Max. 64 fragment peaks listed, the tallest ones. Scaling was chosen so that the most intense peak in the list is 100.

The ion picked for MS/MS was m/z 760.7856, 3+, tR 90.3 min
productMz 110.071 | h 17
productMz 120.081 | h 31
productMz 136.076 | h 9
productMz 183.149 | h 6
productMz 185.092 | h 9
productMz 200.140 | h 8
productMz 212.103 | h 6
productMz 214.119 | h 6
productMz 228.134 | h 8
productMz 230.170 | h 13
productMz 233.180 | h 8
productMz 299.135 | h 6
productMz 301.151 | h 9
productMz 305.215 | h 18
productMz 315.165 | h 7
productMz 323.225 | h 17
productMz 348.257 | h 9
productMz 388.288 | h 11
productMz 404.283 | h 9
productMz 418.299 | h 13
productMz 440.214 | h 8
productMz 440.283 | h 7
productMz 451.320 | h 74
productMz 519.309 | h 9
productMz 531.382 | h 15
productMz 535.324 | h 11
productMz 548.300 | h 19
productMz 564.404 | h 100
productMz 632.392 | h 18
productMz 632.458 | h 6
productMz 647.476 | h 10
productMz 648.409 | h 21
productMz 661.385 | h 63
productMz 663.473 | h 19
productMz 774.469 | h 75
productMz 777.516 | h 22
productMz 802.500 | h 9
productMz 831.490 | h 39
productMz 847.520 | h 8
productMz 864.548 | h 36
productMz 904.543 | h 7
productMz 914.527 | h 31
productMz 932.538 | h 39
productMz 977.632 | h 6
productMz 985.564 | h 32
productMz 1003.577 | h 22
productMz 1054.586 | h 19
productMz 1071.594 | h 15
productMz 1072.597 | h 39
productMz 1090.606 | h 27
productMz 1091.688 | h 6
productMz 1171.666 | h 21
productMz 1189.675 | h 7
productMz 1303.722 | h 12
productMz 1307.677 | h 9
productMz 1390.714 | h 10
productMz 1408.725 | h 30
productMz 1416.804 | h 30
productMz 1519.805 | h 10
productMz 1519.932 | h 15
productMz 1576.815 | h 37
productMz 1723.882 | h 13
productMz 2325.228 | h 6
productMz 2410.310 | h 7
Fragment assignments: 200.140 is NL-CO internal, 214.119 is VN internal, 228.134 is NL internal, 301.151 is SVN internal, 305.215 is tag ion, 315.165 is NLS internal, 451.320 is y1, 548.300 is b2, 564.404 is y2, 661.385 is b3, 663.473 is y3, 774.469 is b4, 777.516 is y4, 831.490 is b5, 847.520 is y5-NH3, 864.548 is y5, 904.543 is a6, 914.527 is b6-H2O, 932.538 is b6, 977.632 is y6, 985.564 is b7-H2O, 1003.577 is b7, 1072.597 is b8-H2O, 1090.606 is b8, 1171.666 is b9-H2O, 1189.675 is b9, 1303.722 is b10, 1416.804 is b11
Ranked matches:
1. (+304.21)-NELLGTASVNLSNVLK(+304.21) | almost certain, 99%
PTMs: a TMTpro tag on the N-terminus and a TMTpro tag on K16
Matched intensity: 63%
Backbone bonds with an ion: 14 of 15

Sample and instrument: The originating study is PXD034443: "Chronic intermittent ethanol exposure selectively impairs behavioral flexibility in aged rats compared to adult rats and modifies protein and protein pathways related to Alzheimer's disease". Sample organism: Rattus norvegicus. Conditions of this sample: material: hippocampus; time: aged (70 weeks old at start); tmt mix: ethanol gavage and water gavage rats; fraction: 13. Cleavage enzyme: trypsin. Acquisition was done on Q Exactive HF.